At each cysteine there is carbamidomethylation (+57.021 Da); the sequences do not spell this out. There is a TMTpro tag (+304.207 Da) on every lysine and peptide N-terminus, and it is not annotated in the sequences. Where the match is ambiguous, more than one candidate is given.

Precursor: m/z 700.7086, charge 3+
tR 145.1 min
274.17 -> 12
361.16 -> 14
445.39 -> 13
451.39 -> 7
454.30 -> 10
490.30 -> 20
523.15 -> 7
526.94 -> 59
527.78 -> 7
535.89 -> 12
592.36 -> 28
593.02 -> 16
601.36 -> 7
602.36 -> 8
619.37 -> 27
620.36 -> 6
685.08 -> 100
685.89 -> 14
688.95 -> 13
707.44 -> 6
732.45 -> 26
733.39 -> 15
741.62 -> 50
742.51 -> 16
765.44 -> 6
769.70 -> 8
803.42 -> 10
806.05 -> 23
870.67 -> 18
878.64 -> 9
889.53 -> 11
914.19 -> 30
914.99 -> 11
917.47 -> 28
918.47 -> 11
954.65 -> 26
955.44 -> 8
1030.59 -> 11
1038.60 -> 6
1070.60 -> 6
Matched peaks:
  274.17 y(2) +VR
  361.16 y(3) +S
  490.30 y(4) +E
  619.37 y(5) +E
  732.45 y(6) +I
  803.42 y(7) +A
  917.47 y(8) +N
  1030.59 y(9) +L
  707.44 b(4)
  454.30 b(6)++ +LS
  1070.60 b(7) +Y
  535.89 b(7)++
  592.36 b(8)++ +L
  685.08 b(10)++ +NA
  741.62 b(11)++ +I
  806.05 b(12)++ +E
  870.67 b(13)++ +E
  914.19 b(14)++ +S
  601.36 y(5)-H2O
  602.36 y(5)-NH3
  889.53 b(6)-H2O
  954.65 b(15)-H2O++
  620.36 y(5) isotope
  733.39 y(6) isotope
  918.47 y(8) isotope
Best candidate: MAAELSYLNAIEESVR [high, 99%]
Theoretical neutral mass: 2099.0893 Da; Intensity explained: 72%; Backbone bonds with an ion: 10 of 15; Protein: Centrosome-associated protein 350 (CEP350, Q5VT06); Residues: 1329-1344; Neutral mass: 2099.104 Da; Order taken from the database: M1-E4, L5-S6, V15-R16

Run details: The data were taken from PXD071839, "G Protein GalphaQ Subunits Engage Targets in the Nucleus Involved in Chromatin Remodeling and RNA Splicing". Sample: Homo sapiens. Sample details: strain: HEK293A; material: cells; extract: streptavidin pulldown of biotinylated proteins; multiplexed conditions: Galphaq(Q209L)-TurboID, Galphaq(wild type)-TurboID, TurboID-CaaX control. The proteins underwent trypsin digestion. The mass spectrometer used was Orbitrap Fusion, with CID as the fragmentation method. Fragment tolerance: 0.5 m/z.